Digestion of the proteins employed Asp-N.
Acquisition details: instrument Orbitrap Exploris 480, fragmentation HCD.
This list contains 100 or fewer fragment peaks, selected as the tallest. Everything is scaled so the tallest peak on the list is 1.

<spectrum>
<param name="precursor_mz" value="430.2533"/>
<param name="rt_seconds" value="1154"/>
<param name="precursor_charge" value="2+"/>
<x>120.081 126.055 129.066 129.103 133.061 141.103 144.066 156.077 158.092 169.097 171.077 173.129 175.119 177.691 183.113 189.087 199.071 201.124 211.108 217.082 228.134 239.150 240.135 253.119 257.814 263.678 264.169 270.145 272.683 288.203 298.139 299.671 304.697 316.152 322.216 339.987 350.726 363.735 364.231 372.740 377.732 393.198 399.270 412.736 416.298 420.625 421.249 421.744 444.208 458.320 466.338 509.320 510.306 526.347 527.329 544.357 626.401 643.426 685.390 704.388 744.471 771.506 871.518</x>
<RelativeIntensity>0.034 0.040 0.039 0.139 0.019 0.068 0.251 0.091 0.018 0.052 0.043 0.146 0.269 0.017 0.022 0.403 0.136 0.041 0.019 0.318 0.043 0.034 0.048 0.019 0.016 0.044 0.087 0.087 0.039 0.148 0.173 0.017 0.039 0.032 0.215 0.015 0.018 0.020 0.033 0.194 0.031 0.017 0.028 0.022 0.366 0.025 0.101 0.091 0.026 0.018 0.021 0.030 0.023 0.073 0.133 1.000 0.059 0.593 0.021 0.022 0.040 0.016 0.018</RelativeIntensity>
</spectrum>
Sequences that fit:
1. DTVQKLR: 99%
Theoretical neutral mass: 858.4923 Da | Precursor mass error: -0.3 ppm | Cleavages seen: 6 of 6 | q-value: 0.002 | Residues the ladder does not order: none
Interpreted peaks: [(544.357, "y4"), (643.426, "y5"), (189.087, "a2"), (416.298, "y3"), (217.082, "b2"), (175.119, "y1"), (322.216, "y5++"), (372.740, "y6++"), (298.139, "b3-H2O"), (288.203, "y2"), (173.129, "internal-TV-CO"), (199.071, "b2-H2O"), (527.329, "y4-NH3"), (421.249, "precursor-H2O++"), (421.744, "precursor-NH3++"), (264.169, "y4-NH3++"), (526.347, "y4-H2O"), (626.401, "y5-NH3"), (228.134, "internal-VQ"), (201.124, "internal-TV"), (744.471, "y6"), (272.683, "y4++"), (364.231, "y6-NH3++"), (316.152, "b3"), (399.270, "y3-NH3"), (444.208, "b4"), (183.113, "internal-TV-H2O"), (685.390, "b6"), (363.735, "y6-H2O++"), (158.092, "y1-NH3")]